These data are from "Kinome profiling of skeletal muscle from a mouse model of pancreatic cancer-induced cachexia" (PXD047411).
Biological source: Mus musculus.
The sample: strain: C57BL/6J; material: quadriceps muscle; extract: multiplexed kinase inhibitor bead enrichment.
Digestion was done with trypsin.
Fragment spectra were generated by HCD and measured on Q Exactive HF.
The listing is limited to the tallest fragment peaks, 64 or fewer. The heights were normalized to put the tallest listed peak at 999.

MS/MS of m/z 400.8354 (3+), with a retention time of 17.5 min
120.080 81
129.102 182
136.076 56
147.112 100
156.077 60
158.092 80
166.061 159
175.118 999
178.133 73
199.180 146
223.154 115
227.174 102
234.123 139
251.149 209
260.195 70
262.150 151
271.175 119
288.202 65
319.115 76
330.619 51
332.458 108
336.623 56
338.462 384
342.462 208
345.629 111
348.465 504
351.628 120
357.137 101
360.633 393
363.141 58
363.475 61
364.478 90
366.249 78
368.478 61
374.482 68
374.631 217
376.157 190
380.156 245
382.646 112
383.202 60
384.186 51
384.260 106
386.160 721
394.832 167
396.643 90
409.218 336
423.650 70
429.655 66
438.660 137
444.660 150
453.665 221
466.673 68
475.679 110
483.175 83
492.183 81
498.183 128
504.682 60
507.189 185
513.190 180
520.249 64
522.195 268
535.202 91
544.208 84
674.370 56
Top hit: LHTESGEFSR + a calcium ion in place of two protons (+37.947 Da) (site open)
Assignment confidence: 90%
Not ruled out: none
From protein: Myosin-4 (Myh4, Q5SX39) | Protein's organism: Mus musculus
Labelled peaks: y1 at 175.118, y6²⁺ at 360.633, y3 at 409.218, b2 at 251.149, precursor-H2O³⁺ at 394.832, y2 at 262.150, y6-H2O²⁺ at 351.628, a2 at 223.154, y8²⁺ at 475.679, y9-H2O²⁺ at 535.202, b7²⁺ at 396.643, y9²⁺ at 544.208, imm. F at 120.080, y1-NH3 at 158.092, y8-H2O²⁺ at 466.673, y9³⁺ iso1 at 363.475, y9³⁺ at 363.141